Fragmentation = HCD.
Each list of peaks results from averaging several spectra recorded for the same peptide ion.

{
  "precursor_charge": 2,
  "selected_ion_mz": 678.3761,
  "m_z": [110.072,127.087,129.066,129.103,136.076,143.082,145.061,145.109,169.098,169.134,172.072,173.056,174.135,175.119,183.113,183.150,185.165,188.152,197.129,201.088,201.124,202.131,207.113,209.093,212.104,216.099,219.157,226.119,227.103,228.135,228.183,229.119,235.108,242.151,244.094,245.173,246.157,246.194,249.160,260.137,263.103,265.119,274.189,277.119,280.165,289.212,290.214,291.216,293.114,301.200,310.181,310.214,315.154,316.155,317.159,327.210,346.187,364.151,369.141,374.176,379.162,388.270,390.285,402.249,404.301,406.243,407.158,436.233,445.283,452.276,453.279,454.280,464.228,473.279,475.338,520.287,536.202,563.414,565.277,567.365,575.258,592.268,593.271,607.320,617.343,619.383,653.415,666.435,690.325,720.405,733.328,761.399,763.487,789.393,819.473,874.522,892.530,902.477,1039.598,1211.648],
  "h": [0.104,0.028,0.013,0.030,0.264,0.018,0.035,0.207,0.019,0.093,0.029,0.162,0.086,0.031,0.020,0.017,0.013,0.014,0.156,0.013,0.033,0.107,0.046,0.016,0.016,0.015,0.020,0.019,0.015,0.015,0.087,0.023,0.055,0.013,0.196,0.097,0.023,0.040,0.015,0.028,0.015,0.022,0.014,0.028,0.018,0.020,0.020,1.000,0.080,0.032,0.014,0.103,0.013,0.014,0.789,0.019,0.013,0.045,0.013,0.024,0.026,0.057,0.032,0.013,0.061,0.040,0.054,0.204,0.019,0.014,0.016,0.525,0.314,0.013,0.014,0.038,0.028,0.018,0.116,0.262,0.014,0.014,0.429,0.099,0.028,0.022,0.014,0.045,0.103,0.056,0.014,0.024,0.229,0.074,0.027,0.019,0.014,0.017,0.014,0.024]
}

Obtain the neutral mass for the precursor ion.
(m/z − 1.00728) × 2 = 1354.738 Da.

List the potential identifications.
[+144.1021]-GDFEPVLYK[+144.1021] (0.99)

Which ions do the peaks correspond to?
ion	m/z
y1	291.216
b2	317.159
y2	454.280
b4	593.271
b3	464.228
imm Y	136.076
y3	567.365
y5	763.487
whole tag	145.109
a3	436.233
int. PV	197.129
a4	565.277
b1	202.131
b5	690.325
int. PVL	310.214
int. PV-CO	169.134
a1	174.135
b6	789.393
int. DF-CO	235.108
y4	666.435
int. FE	277.119
a6	761.399
int. FEP	374.176
y6-H2O	874.522
b7	902.477
int. EP-H2O	209.093
int. EP	227.103
int. DF	263.103
y7	1039.598
y6	892.530
y1-NH3	274.189
b4-H2O	575.258
int. PVLY	473.279

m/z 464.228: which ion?
The peak at m/z 464.228 belongs to b3, i.e. the first 3 residues (GDF), charge 1+.